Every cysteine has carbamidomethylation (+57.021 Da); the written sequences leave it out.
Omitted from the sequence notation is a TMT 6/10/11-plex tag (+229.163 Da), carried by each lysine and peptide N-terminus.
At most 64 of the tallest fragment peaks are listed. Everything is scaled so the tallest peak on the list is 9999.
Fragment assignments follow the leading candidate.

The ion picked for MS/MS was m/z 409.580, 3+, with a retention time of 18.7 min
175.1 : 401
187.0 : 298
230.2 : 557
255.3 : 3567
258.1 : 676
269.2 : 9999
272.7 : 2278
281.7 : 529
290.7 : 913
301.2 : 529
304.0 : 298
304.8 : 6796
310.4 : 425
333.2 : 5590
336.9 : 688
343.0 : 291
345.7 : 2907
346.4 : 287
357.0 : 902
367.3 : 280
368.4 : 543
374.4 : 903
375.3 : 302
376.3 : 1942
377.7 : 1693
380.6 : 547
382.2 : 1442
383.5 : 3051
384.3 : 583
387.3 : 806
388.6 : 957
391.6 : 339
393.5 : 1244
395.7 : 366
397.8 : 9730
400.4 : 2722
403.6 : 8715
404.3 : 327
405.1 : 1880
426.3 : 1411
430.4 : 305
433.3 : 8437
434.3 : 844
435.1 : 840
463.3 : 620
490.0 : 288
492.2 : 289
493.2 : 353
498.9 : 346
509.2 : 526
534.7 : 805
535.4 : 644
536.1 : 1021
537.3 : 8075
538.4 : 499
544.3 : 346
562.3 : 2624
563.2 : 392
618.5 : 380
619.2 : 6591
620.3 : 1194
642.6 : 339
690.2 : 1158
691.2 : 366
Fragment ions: [(269.2, "b3++"), (397.8, "b6++"), (403.6, "precursor-H2O+++"), (433.3, "y2"), (537.3, "b3"), (304.8, "b4++"), (619.2, "y4"), (333.2, "b5++"), (345.7, "y5++"), (562.3, "y3"), (376.3, "y1"), (382.2, "b2-H2O"), (426.3, "b7++"), (620.3, "y4 isotope"), (690.2, "y5"), (434.3, "y2 isotope"), (538.4, "b3 isotope"), (563.2, "y3 isotope"), (691.2, "y5 isotope"), (544.3, "y3-H2O")]
Likeliest peptide: LGHAGEGK
Match confidence: near certain, 99%
Mods: only the fixed ones
Chemical formula: C48[13C]8H93N13[15N]2O15
Calculated mass: 1225.7185 Da
Matched intensity: 69%
Backbone bonds with an ion: 5 of 7
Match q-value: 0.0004
Taxon: Mus musculus
Stretches of unproven order: L1-H3

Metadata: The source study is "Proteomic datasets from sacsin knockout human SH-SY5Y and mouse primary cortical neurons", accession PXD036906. Sample from Mus musculus. The enzyme used for digestion was trypsin. The peptide ions were fragmented by CID. Low-resolution MS/MS; allow 0.5 m/z on fragment masses.